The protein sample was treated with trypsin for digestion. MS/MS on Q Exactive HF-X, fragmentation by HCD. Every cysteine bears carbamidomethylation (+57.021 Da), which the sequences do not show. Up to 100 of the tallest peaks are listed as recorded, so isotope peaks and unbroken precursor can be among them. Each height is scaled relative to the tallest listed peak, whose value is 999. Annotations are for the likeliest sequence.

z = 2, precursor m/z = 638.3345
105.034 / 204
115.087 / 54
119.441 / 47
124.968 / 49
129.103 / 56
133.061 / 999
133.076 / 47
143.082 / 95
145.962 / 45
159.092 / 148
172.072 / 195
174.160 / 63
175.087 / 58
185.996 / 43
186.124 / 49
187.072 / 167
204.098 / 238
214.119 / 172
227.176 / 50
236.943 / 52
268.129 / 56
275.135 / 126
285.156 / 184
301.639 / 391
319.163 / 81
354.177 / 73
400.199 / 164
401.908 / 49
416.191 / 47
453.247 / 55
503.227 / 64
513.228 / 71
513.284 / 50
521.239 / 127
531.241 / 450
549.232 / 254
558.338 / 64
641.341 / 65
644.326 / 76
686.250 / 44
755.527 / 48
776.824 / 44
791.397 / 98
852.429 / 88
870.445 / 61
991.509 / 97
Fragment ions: y(5) = 531.241, b(2) = 172.072, b(3) = 285.156, y(7) = 791.397, y(9) = 991.509, y(3) = 319.163, y(6) = 644.326, b(4)-H2O = 354.177, y(5)-H2O = 513.228, b(3)-NH3 = 268.129, y(1)-H2O = 129.103
Candidate sequences:
* NGLSIFLPN[Deamidated]GDK	almost certain, 98%
Mods: deamidation on N9
Monoisotopic mass: 1274.6507 Da
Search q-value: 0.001
Stretches of unproven order: N1-G2, S4-I5, P8-N9, G10-K12